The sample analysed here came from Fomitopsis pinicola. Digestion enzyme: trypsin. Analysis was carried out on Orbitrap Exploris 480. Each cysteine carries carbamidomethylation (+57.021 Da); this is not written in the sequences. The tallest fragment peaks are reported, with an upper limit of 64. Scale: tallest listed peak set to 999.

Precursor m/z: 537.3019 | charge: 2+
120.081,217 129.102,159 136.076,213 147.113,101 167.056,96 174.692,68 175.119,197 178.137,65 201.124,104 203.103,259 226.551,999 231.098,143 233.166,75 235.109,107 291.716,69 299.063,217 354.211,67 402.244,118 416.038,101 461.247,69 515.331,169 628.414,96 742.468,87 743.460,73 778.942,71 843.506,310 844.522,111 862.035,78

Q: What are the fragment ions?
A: 175.119 [y1], 203.103 [a2], 231.098 [b2], 402.244 [y3], 515.331 [y4], 628.414 [y5], 843.506 [y7]

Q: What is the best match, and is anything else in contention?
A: TETNLINLR
Assignment confidence: 99%